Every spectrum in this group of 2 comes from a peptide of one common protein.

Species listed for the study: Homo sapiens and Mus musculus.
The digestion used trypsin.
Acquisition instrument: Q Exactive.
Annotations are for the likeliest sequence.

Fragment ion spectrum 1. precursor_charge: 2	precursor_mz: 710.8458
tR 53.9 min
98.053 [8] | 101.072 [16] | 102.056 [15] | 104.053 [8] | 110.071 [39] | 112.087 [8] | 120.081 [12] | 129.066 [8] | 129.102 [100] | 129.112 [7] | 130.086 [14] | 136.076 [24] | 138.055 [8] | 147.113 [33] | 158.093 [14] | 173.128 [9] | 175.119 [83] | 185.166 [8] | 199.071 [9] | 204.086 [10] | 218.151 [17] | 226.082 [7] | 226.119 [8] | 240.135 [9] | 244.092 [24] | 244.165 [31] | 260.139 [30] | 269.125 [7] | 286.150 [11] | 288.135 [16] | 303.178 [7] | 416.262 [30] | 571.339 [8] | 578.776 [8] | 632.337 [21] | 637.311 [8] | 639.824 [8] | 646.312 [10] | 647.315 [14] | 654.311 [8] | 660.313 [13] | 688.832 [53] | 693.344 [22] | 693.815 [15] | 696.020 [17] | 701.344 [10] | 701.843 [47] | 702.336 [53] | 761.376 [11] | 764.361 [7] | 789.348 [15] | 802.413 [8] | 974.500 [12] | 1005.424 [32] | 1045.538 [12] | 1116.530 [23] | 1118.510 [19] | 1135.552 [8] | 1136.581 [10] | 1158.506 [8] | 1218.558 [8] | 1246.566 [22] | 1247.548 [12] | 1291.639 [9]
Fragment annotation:
* 175.119 = y1 +R
* 303.178 = y2 +Q
* 416.262 = y3 +L
* 632.337 = y5 +SE
* 761.376 = y6 +E
* 288.135 = b2 +TW
* 660.313 = b5 +SRE
* 789.348 = b6 +E
* 1005.424 = b8 +SE
* 1118.510 = b9 +L
* 1246.566 = b10 +Q
* 158.093 = y1-NH3
* 286.150 = y2-NH3
* 1116.530 = y9-NH3
* 260.139 = a2
* 701.843 = prec-H2O^2
* 702.336 = prec-NH3^2
* 101.072 = Imm-Q
* 102.056 = Imm-E
* 112.087 = Imm-R-NH3
Match: TWSREESELQR [99%]

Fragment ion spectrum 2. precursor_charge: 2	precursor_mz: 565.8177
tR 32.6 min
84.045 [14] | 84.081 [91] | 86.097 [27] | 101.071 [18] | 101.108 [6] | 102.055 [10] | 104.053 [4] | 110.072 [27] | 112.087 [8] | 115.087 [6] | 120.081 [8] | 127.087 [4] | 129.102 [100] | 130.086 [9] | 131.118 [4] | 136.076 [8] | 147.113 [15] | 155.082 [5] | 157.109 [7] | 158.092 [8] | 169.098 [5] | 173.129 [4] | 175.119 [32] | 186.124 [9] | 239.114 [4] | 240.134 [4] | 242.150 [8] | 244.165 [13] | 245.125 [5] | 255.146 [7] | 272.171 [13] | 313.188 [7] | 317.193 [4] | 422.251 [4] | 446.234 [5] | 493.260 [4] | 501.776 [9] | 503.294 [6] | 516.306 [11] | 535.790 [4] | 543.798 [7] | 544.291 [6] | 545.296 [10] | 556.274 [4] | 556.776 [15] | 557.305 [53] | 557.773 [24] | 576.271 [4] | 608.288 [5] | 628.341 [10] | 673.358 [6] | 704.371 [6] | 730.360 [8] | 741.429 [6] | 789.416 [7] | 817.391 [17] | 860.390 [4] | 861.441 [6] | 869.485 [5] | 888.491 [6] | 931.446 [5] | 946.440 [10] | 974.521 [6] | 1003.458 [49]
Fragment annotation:
* 175.119 = y1 +R
* 503.294 = y4 +IQS
* 861.441 = y7 +TQE
* 974.521 = y8 +L
* 628.341 = b5
* 741.429 = b6 +I
* 869.485 = b7 +Q
* 157.109 = y1-H2O
* 158.092 = y1-NH3
* 245.125 = y2-NH3
* 557.305 = prec-NH3^2
* 84.045 = Imm-E-H2O
* 86.097 = Imm-L/I
* 101.071 = Imm-Q
* 102.055 = Imm-E
* 112.087 = Imm-R-NH3
Match: RLTQEIQSR [99%]

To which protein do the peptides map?
Envoplakin (EVPL, Q92817, Homo sapiens).